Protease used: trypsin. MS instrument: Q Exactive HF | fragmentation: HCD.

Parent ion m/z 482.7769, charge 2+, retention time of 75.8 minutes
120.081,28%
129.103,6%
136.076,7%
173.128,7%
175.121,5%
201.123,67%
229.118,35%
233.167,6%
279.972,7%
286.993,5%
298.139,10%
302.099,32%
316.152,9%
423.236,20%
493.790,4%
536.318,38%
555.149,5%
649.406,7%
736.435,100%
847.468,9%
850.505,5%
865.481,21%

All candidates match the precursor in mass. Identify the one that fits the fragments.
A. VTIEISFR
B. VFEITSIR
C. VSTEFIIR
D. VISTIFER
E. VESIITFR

VESIITFR, choice E. Count the b and y ions that match: 3 for A, 2 for B, 2 for C, 2 for D and 8 for E.

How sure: confident, 99%
Labelled peaks:
| m/z | ion |
|---|---|
| 736.44 | y6 |
| 201.12 | a2 |
| 536.32 | y4 |
| 229.12 | b2 |
| 120.08 | imm(F) |
| 865.48 | y7 |
| 423.24 | y3 |
| 298.14 | b3-H2O |
| 847.47 | y7-H2O |
| 316.15 | b3 |
| 649.41 | y5 |
| 175.12 | y1 |